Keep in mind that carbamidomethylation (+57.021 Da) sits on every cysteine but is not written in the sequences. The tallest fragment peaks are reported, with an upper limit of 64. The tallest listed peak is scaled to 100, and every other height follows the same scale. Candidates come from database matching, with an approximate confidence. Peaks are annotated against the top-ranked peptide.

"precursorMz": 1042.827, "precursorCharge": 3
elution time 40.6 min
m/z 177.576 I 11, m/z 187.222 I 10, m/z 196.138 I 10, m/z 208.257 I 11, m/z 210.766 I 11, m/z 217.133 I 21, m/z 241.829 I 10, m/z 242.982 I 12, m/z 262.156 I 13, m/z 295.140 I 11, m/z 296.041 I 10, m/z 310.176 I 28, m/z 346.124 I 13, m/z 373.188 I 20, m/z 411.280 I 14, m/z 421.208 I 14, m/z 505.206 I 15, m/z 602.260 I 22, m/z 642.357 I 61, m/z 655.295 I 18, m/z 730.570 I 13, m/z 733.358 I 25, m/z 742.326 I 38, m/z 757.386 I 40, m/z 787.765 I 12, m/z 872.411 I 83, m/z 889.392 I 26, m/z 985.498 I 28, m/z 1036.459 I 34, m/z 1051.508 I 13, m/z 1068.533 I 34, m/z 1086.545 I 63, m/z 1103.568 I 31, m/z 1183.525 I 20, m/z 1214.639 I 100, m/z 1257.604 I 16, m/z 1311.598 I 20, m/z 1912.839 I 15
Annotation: 310.176 y2+ | 346.124 int SEE | 373.188 int PFQ | 421.208 y3-H2O+ | 505.206 int FQND | 602.260 int PFQND | 642.357 b6+ | 655.295 y5+ | 742.326 y6+ | 757.386 b7+ | 872.411 b8+ | 889.392 y7+ | 985.498 b9+ | 1036.459 y8+ | 1068.533 b10-H2O+ | 1086.545 b10+ | 1183.525 y9+ | 1214.639 b11+ | 1311.598 y10+ | 1912.839 y15+
What it could be: {"VGTRLN(deam)DDLTKPFQNDQFFFSSEEYK": "highly likely"}
Modifications: deamidation on N6
Molecular formula: C141H204N34O47
Calculated monoisotopic mass: 3125.4618 Da
Backbone bonds with an ion: 13 of 25
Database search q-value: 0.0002
Precursor neutral mass: 3125.459 Da

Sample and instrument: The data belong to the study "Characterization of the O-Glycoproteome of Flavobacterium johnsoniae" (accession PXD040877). Species of origin: Flavobacterium johnsoniae UW101. Digestion enzyme: trypsin. Source instrument: Orbitrap Fusion Lumos.